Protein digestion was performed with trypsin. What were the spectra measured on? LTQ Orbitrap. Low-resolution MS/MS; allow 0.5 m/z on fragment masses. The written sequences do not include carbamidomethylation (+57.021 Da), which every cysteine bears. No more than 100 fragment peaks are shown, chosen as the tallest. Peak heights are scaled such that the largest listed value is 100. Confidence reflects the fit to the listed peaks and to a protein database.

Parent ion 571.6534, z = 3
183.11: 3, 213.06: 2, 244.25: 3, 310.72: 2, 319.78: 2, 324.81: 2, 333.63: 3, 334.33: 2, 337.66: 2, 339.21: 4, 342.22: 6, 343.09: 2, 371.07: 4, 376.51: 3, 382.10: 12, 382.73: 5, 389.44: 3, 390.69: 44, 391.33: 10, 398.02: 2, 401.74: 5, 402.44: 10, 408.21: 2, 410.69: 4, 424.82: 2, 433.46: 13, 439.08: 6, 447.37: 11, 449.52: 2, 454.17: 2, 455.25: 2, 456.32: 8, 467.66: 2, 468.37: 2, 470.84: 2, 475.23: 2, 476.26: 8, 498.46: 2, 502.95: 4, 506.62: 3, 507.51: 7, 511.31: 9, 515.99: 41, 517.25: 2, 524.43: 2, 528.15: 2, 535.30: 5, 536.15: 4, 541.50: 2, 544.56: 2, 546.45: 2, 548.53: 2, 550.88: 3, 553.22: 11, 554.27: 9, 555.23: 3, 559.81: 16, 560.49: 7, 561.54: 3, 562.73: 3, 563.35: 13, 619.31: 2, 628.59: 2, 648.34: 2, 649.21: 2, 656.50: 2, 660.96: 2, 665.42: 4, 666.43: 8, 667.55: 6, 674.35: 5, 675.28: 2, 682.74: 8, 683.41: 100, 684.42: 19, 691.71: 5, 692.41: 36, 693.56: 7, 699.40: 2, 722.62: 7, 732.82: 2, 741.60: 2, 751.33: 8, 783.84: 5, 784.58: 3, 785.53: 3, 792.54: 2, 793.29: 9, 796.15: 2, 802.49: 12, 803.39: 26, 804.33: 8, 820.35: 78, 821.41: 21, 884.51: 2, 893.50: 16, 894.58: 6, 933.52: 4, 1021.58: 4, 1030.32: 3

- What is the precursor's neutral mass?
  It comes to 1711.938 Da, via (m/z − 1.00728) × 3.

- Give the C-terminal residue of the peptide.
  Lysine, symbol K.

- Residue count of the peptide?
  Residues: 16.

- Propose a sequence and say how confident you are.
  {"LRGELNPLQESSGGKK": "very high"}

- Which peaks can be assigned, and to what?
  b(7)^2 390.69, y(8)^2 410.69, b(8)^2 447.37, b(4) 456.32, y(5) 476.26, b(9)^2 511.31, y(10)^2 515.99, y(6) 563.35, b(11)^2 619.31, b(6)-H2O 665.42, y(7)-H2O 674.35, y(7)-H2O 13C 675.28, b(6) 683.41, b(6) 13C 684.42, y(7) 692.41, y(7) 13C 693.56, y(8)-NH3 803.39, y(8)-NH3 13C 804.33, y(8) 820.35, y(8) 13C 821.41, b(8) 893.50, b(8) 13C 894.58, y(9) 933.52, b(9) 1021.58

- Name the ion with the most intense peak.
  That peak, m/z 683.41, is b(6): the first 6 residues (LRGELN), charge 1+.

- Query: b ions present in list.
  b4, b6, b7, b8, b9 and b11.